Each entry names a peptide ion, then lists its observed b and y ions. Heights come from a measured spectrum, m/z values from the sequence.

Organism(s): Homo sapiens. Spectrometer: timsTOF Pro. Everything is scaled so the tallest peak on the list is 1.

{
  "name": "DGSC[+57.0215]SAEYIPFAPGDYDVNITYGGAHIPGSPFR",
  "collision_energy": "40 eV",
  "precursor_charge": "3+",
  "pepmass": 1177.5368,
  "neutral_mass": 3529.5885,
  "data": {"578.188": [0.814, "b_6+"], "660.346": [0.206, "y_6+"], "707.230": [0.363, "b_7+"], "843.442": [0.990, "y_16++"], "983.378": [0.108, "b_9+"], "1274.616": [0.853, "y_24++"], "1331.158": [1.000, "y_25++"], "1412.690": [0.225, "y_26++"], "1477.211": [0.598, "y_27++"]}
}

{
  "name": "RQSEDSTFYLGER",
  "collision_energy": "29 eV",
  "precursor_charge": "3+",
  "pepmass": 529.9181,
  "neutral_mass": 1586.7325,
  "data": {"304.162": [0.332, "y_2+"], "361.183": [0.431, "y_3+"], "372.199": [0.256, "b_3+"], "474.267": [0.342, "y_4+"], "501.242": [0.300, "b_4+"], "614.286": [0.278, "b_10++"], "616.269": [0.415, "b_5+"], "637.330": [1.000, "y_5+"], "703.301": [0.182, "b_6+"], "784.399": [0.636, "y_6+"], "804.348": [0.339, "b_7+"], "885.446": [0.476, "y_7+"], "951.417": [0.556, "b_8+"], "972.479": [0.265, "y_8+"]}
}

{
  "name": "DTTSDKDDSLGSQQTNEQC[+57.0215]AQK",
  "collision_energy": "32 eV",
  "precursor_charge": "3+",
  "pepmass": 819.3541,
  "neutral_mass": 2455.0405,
  "data": {"275.171": [0.458, "y_2+"], "553.748": [0.777, "y_9++"], "611.757": [0.618, "b_12++"], "617.778": [1.000, "y_10++"], "763.340": [0.433, "y_6+"], "877.383": [0.140, "y_7+"], "978.431": [0.376, "y_8+"], "1091.445": [0.834, "b_20++"], "1135.475": [0.956, "b_11+"], "1222.507": [0.420, "b_12+"], "1350.566": [0.637, "b_13+"]}
}

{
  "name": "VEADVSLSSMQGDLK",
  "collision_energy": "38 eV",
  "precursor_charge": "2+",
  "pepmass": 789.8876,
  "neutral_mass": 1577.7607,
  "data": {"415.182": [0.525, "b_4+"], "514.251": [0.335, "b_5+"], "560.304": [1.000, "y_5+"], "691.344": [0.386, "y_6+"], "714.367": [0.525, "b_7+"], "778.376": [0.430, "y_7+"], "865.408": [0.874, "y_8+"], "978.492": [0.253, "y_9+"], "1065.525": [0.842, "y_10+"], "1147.530": [0.633, "b_11+"], "1164.593": [0.513, "y_11+"], "1204.551": [0.354, "b_12+"], "1279.620": [0.551, "y_12+"], "1350.657": [0.070, "y_13+"]}
}

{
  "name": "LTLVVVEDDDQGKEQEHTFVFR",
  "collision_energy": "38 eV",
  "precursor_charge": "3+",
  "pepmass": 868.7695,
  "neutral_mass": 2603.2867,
  "data": {"328.223": [0.500, "b_3+"], "403.719": [0.639, "y_6++"], "427.292": [0.304, "b_4+"], "526.360": [0.709, "b_5+"], "532.270": [0.785, "y_8++"], "568.324": [0.399, "y_4+"], "625.428": [1.000, "b_6+"], "669.372": [0.595, "y_5+"], "753.378": [0.399, "y_12++"], "754.471": [0.551, "b_7+"], "771.388": [0.576, "b_14++"], "806.431": [0.184, "y_6+"], "810.892": [0.703, "y_13++"], "868.405": [0.981, "y_14++"], "899.939": [0.620, "b_16++"], "925.919": [0.513, "y_15++"], "935.473": [0.380, "y_7+"], "968.468": [0.082, "b_17++"], "990.440": [0.766, "y_16++"], "1039.974": [0.810, "y_17++"], "1063.532": [0.316, "y_8+"], "1089.509": [0.513, "y_18++"], "1099.552": [0.544, "b_10+"], "1139.043": [0.658, "y_19++"], "1192.575": [0.475, "y_9+"], "1195.585": [0.620, "y_20++"], "1246.109": [0.658, "y_21++"]}
}

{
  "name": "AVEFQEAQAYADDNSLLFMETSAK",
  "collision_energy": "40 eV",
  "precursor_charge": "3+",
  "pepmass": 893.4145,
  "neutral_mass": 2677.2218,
  "data": {"300.155": [0.652, "b_3+"], "666.313": [0.390, "y_6+"], "704.325": [0.972, "b_6+"], "813.381": [1.000, "y_7+"], "888.411": [0.575, "y_16++"], "903.421": [0.447, "b_8+"], "926.465": [0.815, "y_8+"], "952.441": [0.064, "y_17++"], "974.458": [0.667, "b_9+"], "1039.549": [0.809, "y_9+"], "1137.521": [0.255, "b_10+"], "1323.585": [0.305, "b_12+"]}
}

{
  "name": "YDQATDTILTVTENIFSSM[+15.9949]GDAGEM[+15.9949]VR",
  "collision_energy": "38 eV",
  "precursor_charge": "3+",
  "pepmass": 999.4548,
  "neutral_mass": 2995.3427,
  "data": {"421.223": [0.432, "y_3+"], "478.193": [0.554, "b_4+"], "542.724": [0.777, "y_10++"], "579.241": [0.410, "b_5+"], "586.240": [0.871, "y_11++"], "607.287": [0.748, "y_5+"], "659.774": [1.000, "y_12++"], "678.324": [0.676, "y_6+"], "694.268": [0.468, "b_6+"], "716.316": [0.388, "y_13++"], "773.337": [0.496, "y_14++"], "793.351": [0.640, "y_7+"], "795.316": [0.583, "b_7+"], "850.372": [0.396, "y_8+"], "888.382": [0.619, "y_16++"], "908.400": [0.784, "b_8+"], "988.440": [0.432, "y_18++"], "1021.484": [0.388, "b_9+"], "1044.982": [0.633, "y_19++"], "1084.440": [0.633, "y_10+"], "1101.525": [0.705, "y_20++"], "1122.531": [0.360, "b_10+"], "1152.048": [0.180, "y_21++"], "1171.472": [0.503, "y_11+"], "1209.562": [0.547, "y_22++"], "1221.600": [0.288, "b_11+"], "1295.604": [0.367, "y_24++"], "1318.540": [0.482, "y_12+"]}
}

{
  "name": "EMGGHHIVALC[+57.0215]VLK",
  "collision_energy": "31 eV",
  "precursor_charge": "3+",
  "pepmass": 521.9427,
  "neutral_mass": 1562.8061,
  "data": {"260.152": [0.982, "y_4++"], "260.197": [0.497, "y_2+"], "359.265": [0.751, "y_3+"], "512.192": [0.434, "b_5+"], "519.296": [0.330, "y_4+"], "526.818": [0.665, "y_9++"], "632.380": [0.515, "y_5+"], "649.251": [0.208, "b_6+"], "652.369": [1.000, "y_12++"], "703.417": [0.335, "y_6+"], "802.486": [0.503, "y_7+"], "861.404": [0.451, "b_8+"], "915.570": [0.382, "y_8+"], "932.441": [0.145, "b_9+"], "1045.525": [0.399, "b_10+"], "1052.629": [0.266, "y_9+"]}
}

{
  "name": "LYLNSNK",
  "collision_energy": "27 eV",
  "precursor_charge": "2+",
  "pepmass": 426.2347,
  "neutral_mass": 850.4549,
  "data": {"348.188": [0.447, "y_3+"], "462.231": [0.337, "y_4+"], "504.282": [0.392, "b_4+"], "575.315": [1.000, "y_5+"], "738.378": [0.726, "y_6+"]}
}

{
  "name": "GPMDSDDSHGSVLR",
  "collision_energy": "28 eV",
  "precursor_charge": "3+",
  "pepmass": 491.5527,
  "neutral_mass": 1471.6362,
  "data": {"334.696": [0.662, "y_6++"], "378.212": [0.124, "y_7++"], "474.303": [0.267, "y_4+"], "493.239": [0.248, "y_9++"], "500.177": [0.300, "b_10++"], "531.325": [1.000, "y_5+"], "536.755": [0.567, "y_10++"], "594.268": [0.667, "y_11++"], "659.788": [0.838, "y_12++"], "668.384": [0.419, "y_6+"], "755.416": [0.443, "y_7+"], "870.443": [0.405, "y_8+"], "1072.502": [0.729, "y_10+"], "1187.529": [0.252, "y_11+"]}
}

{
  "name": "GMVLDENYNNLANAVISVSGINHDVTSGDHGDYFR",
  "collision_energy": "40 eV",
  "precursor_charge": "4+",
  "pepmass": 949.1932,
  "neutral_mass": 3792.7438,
  "data": {"288.138": [1.000, "b_3+"], "401.222": [0.647, "b_4+"], "485.251": [0.583, "y_3+"], "516.249": [0.583, "b_5+"], "645.291": [0.813, "b_6+"], "759.334": [0.532, "b_7+"], "794.358": [0.842, "y_6+"], "810.345": [0.640, "y_14++"], "866.887": [0.784, "y_15++"], "895.398": [0.561, "y_16++"], "922.398": [0.324, "b_8+"], "938.914": [0.719, "y_17++"], "1031.964": [0.979, "y_19++"], "1036.440": [0.288, "b_9+"], "1088.506": [0.741, "y_20++"], "1138.041": [0.410, "y_21++"], "1150.483": [0.655, "b_10+"], "1173.559": [0.381, "y_22++"], "1230.581": [0.460, "y_23++"], "1253.555": [0.410, "y_11+"], "1368.582": [0.503, "y_12+"]}
}

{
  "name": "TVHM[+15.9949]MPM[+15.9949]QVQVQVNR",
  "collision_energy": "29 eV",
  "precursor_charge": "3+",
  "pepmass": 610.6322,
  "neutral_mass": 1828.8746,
  "data": {"388.230": [0.500, "y_3+"], "485.218": [0.567, "b_4+"], "494.706": [0.592, "b_8++"], "516.289": [0.508, "y_4+"], "544.240": [0.958, "b_9++"], "615.357": [0.633, "y_5+"], "616.258": [0.692, "b_5+"], "743.416": [1.000, "y_6+"], "842.484": [0.392, "y_7+"], "860.346": [0.475, "b_7+"], "970.543": [0.475, "y_8+"], "988.405": [0.525, "b_8+"], "1087.473": [0.325, "b_9+"]}
}